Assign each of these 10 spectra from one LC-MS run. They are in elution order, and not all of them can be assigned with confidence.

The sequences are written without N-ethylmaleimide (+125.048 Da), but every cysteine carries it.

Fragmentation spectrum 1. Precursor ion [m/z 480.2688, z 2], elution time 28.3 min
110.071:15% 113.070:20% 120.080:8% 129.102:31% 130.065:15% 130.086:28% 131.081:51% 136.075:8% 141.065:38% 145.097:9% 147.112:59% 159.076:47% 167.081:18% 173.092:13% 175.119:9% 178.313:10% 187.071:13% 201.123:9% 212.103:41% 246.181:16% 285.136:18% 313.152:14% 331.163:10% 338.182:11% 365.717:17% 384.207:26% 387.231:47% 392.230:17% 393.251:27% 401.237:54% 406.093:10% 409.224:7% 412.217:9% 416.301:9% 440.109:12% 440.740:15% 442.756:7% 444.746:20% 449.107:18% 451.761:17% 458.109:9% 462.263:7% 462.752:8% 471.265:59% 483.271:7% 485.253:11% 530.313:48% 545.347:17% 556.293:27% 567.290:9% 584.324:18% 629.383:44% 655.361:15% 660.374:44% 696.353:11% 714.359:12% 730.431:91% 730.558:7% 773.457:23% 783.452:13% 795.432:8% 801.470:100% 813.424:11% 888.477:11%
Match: GTATVHFVK
Probability: 99%
Precursor error: -0.6 ppm | Share of listed intensity explained: 71% | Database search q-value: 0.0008 | Order not fixed by the main ion series: none
Fragment annotation: 147.112 y1, 246.181 y2, 393.251 y3, 530.313 y4, 629.383 y5, 730.431 y6, 365.717 y6(2+), 801.470 y7, 401.237 y7(2+), 451.761 y8(2+), 159.076 b2, 331.163 b4, 567.290 b6, 714.359 b7, 813.424 b8, 129.102 y1-18, 130.086 y1-17, 783.452 y7-18, 392.230 y7-18(2+), 442.756 y8-18(2+), 141.065 b2-18, 212.103 b3-18, 313.152 b4-18, 412.217 b5-18, 696.353 b7-18, 131.081 a2, 471.265 p-18(2+), 145.097 internal TA-28, 173.092 internal TA, 201.123 internal TV, 285.136 internal HF, 338.182 internal TVH, 384.207 internal VHF, 409.224 internal ATVH, 483.271 internal VHFV, 485.253 internal TVHF, 110.071 immonium H, 120.080 immonium F
Further peaks fit a co-eluting peptide: ADLDELRK (2+), giving 187.071 b2, 416.301 y3, 545.347 y4, 660.374 y5, 773.457 y6, 888.477 y7

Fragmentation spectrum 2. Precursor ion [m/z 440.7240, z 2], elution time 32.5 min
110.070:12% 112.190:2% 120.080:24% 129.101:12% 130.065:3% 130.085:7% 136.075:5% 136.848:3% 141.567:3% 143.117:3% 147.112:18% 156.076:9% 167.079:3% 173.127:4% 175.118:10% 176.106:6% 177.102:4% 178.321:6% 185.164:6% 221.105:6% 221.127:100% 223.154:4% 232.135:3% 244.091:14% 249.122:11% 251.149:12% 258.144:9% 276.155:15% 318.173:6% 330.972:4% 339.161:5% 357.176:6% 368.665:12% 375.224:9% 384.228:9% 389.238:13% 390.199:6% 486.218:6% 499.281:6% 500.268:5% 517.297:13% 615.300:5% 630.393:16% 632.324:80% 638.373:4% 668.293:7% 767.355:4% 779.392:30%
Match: TFDQLEK
Probability: 99%
Precursor error: -0.4 ppm | Share of listed intensity explained: 68% | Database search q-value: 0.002 | Order not fixed by the main ion series: none
Fragment annotation: 147.112 y1, 276.155 y2, 389.238 y3, 517.297 y4, 632.324 y5, 779.392 y6, 390.199 y6(2+), 249.122 b2, 129.101 y1-18, 130.085 y1-17, 258.144 y2-18, 499.281 y4-18, 500.268 y4-17, 615.300 y5-17, 221.127 a2, 244.091 internal DQ, 357.176 internal DQL, 486.218 internal DQLE, 120.080 immonium F

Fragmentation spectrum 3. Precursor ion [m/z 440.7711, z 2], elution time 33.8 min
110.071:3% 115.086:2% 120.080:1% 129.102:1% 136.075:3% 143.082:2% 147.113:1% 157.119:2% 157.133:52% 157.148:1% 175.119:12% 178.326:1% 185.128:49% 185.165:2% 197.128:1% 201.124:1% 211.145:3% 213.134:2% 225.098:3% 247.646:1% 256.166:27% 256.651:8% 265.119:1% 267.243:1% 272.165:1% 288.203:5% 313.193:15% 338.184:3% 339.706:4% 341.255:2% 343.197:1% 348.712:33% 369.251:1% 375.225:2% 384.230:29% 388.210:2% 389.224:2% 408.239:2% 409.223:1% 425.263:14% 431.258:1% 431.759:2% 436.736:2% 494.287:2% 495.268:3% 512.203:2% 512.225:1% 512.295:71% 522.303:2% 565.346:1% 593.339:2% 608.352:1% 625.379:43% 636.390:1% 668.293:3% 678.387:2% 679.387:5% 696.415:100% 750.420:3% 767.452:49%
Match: LAALSHLR
Probability: 99%
Precursor error: -1.6 ppm | Share of listed intensity explained: 92% | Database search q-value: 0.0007 | Order not fixed by the main ion series: none
Fragment annotation: 175.119 y1, 288.203 y2, 425.263 y3, 512.295 y4, 256.651 y4(2+), 625.379 y5, 313.193 y5(2+), 696.415 y6, 348.712 y6(2+), 767.452 y7, 384.230 y7(2+), 185.128 b2, 256.166 b3, 369.251 b4, 593.339 b6, 408.239 y3-17, 494.287 y4-18, 495.268 y4-17, 247.646 y4-18(2+), 608.352 y5-17, 679.387 y6-17, 339.706 y6-18(2+), 750.420 y7-17, 375.225 y7-18(2+), 157.133 a2, 341.255 a4, 565.346 a6, 115.086 internal AA-28, 143.082 internal AA, 201.124 internal LS, 225.098 internal SH, 338.184 internal LSH, 343.197 internal AALS, 110.071 immonium H

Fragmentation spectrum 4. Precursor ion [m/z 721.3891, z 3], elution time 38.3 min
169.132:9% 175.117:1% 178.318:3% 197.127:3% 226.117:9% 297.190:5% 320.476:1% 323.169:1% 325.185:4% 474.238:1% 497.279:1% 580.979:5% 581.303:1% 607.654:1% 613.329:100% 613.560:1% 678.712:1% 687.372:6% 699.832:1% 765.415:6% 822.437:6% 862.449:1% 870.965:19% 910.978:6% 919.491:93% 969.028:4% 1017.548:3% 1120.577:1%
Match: GAPVPPNGVPRPAAQAGQPPQR
Probability: 90%
Precursor error: -2.3 ppm | Share of listed intensity explained: 61% | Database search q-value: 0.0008 | Order not fixed by the main ion series: G1-A2, G8-V9, P10-R11, P12-Q18, P19-Q21
Fragment annotation: 175.117 y1, 497.279 y4, 1120.577 y11, 687.372 y13(2+), 765.415 y15(2+), 822.437 y16(2+), 870.965 y17(2+), 919.491 y18(2+), 969.028 y19(2+), 1017.548 y20(2+), 226.117 b3, 325.185 b4, 862.449 y17-17(2+), 910.978 y18-17(2+), 297.190 a4, 169.132 internal PV-28, 197.127 internal PV, 323.169 internal QPP

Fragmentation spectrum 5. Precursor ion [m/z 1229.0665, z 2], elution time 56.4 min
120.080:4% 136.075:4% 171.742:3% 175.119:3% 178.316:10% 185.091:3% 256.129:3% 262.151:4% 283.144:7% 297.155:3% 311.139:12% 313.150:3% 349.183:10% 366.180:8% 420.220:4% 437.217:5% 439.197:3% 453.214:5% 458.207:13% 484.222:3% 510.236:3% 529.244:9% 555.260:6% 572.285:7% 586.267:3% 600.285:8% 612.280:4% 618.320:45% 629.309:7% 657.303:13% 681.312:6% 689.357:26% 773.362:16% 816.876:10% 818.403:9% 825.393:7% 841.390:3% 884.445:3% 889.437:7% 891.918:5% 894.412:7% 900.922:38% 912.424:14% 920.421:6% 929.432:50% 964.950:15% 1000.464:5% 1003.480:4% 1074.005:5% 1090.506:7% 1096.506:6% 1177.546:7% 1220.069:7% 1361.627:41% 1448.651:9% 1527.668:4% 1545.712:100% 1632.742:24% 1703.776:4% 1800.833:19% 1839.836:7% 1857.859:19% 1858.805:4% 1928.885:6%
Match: YFFAAGPASPSPSSSNAEAPTASSR
Probability: 99%
Precursor error: -2.4 ppm | Share of listed intensity explained: 92% | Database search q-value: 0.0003 | Order not fixed by the main ion series: Y1-F2, P12-S13, P20-T21
Fragment annotation: 175.119 y1, 262.151 y2, 349.183 y3, 420.220 y4, 618.320 y6, 689.357 y7, 818.403 y8, 889.437 y9, 1003.480 y10, 1090.506 y11, 1177.546 y12, 1361.627 y14, 681.312 y14(2+), 1448.651 y15, 1545.712 y16, 773.362 y16(2+), 1632.742 y17, 816.876 y17(2+), 1703.776 y18, 1800.833 y19, 900.922 y19(2+), 1857.859 y20, 929.432 y20(2+), 1928.885 y21, 964.950 y21(2+), 1000.464 y22(2+), 1074.005 y23(2+), 311.139 b2, 458.207 b3, 529.244 b4, 600.285 b5, 657.303 b6, 825.393 b8, 912.424 b9, 1096.506 b11, 891.918 y19-18(2+), 920.421 y20-18(2+), 894.412 b9-18, 283.144 a2, 572.285 a5, 629.309 a6, 1220.069 p-18(2+), 185.091 internal SP, 256.129 internal PAS, 297.155 internal AAGP, 313.150 internal GPAS, 366.180 internal FFA, 437.217 internal FFAA, 120.080 immonium F, 136.075 immonium Y

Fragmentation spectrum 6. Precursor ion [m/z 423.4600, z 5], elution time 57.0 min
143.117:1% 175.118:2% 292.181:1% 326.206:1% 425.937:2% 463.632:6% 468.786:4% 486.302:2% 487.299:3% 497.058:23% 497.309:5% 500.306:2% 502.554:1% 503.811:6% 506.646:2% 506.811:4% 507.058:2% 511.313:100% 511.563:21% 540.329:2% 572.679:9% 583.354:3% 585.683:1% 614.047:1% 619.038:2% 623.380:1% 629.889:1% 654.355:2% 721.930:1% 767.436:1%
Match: AGLRPTELLRPAVRPPTIR
Probability: 99%
Precursor error: -0.4 ppm | Share of listed intensity explained: 17% | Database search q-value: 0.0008 | Order not fixed by the main ion series: A1-R4, L9-R10, P11-R14, P16-I18
Fragment annotation: 175.118 y1, 486.302 y4, 583.354 y5, 292.181 y5(2+), 503.811 y9(2+), 425.937 y11(3+), 463.632 y12(3+), 506.646 y13(3+), 540.329 y14(3+), 572.679 y15(3+), 629.889 y11-17(2+)

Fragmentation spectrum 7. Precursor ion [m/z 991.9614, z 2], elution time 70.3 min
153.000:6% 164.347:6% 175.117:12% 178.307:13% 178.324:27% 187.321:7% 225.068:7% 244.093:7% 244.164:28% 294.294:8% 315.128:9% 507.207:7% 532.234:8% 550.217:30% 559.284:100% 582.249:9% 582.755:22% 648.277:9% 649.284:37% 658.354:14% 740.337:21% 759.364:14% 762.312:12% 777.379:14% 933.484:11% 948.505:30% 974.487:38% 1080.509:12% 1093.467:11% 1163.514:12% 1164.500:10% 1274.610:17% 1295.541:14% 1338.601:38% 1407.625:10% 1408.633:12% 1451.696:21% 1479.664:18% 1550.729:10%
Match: GTEMLLEEM(ox)QFVPTADR
Probability: 90%
Precursor error: -2.2 ppm | Share of listed intensity explained: 37% | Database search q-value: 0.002 | Order not fixed by the main ion series: G1-L5, Q10-F11, P13-D16
Fragment annotation: 175.117 y1, 559.284 y5, 658.354 y6, 933.484 y8, 1080.509 y9, 1338.601 y11, 1451.696 y12, 532.234 b5, 1274.610 y11-64, 1407.625 b12-17, 1408.633 b12-17+i

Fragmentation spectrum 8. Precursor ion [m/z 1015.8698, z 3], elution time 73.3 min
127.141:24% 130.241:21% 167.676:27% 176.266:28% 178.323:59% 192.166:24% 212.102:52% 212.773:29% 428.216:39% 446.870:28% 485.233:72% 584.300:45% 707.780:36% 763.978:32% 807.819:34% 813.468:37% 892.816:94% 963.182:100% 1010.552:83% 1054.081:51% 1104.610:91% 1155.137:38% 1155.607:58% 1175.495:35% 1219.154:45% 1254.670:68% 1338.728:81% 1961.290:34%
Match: SAPNPAAQTTSPAQGPVIPQRLPFTEELK
Probability: 90%
Precursor error: -1.8 ppm | Share of listed intensity explained: 41% | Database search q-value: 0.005 | Order not fixed by the main ion series: S1-A2, P3-N4, P5-A6, P12-K29
Fragment annotation: 1010.552 y18(2+), 1054.081 y19(2+), 1104.610 y20(2+), 1155.137 y21(2+), 1219.154 y22(2+), 1254.670 y23(2+), 1338.728 y25(2+), 963.182 y27(3+)

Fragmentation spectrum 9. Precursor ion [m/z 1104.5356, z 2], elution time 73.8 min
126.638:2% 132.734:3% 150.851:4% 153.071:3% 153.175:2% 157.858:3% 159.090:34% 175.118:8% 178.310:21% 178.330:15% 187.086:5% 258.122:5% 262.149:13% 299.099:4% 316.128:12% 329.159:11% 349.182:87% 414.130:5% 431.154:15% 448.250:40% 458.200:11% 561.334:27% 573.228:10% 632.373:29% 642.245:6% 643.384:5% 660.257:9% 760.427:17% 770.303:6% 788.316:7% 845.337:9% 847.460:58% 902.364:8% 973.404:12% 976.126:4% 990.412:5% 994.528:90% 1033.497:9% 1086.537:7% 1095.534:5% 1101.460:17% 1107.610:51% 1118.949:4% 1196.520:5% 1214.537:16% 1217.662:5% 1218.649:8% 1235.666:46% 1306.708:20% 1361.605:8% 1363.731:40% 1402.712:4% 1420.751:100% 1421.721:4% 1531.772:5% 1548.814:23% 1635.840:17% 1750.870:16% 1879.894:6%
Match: AAWEDSQGGAQIFSQALVSSR
Probability: 99%
Precursor error: -1.8 ppm | Share of listed intensity explained: 90% | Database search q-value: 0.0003 | Order not fixed by the main ion series: none
Fragment annotation: 175.118 y1, 262.149 y2, 349.182 y3, 448.250 y4, 561.334 y5, 632.373 y6, 760.427 y7, 847.460 y8, 994.528 y9, 1107.610 y10, 1235.666 y11, 1306.708 y12, 1363.731 y13, 1420.751 y14, 1548.814 y15, 1635.840 y16, 1750.870 y17, 1879.894 y18, 1033.497 y19(2+), 329.159 b3, 458.200 b4, 573.228 b5, 660.257 b6, 788.316 b7, 845.337 b8, 902.364 b9, 973.404 b10, 1101.460 b11, 1214.537 b12, 1361.605 b13, 1217.662 y11-18, 1218.649 y11-17, 1531.772 y15-17, 642.245 b6-18, 770.303 b7-18, 1196.520 b12-18, 1095.534 p-18(2+), 258.122 internal AW, 316.128 internal WE, 431.154 internal WED, 159.090 immonium W

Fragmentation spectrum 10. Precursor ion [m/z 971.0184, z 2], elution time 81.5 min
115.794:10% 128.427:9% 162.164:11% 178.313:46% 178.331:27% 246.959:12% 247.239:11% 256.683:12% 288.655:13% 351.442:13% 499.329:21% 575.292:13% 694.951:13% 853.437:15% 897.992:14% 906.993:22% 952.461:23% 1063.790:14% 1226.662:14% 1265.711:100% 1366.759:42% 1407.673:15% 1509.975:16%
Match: GAPTTFTPEDVLNVGPVVK
Probability: 60%
Fragment annotation: 499.329 y5, 1265.711 y12, 1366.759 y13, 906.993 y17(2+), 897.992 y17-18(2+)

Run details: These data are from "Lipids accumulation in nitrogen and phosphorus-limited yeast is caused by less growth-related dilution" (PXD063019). Organisms in this study: Yarrowia lipolytica and Rhodotorula toruloides. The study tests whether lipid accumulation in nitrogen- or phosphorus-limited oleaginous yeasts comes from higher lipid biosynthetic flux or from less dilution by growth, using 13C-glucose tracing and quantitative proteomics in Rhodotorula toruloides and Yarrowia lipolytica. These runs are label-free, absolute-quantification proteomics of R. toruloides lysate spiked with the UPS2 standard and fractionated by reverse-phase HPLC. The sample: strain: IFO0880; material: cells; method: label-free data-dependent acquisition, Orbitrap Fusion Lumos. enzyme=trypsin. Fragmentation was carried out by HCD.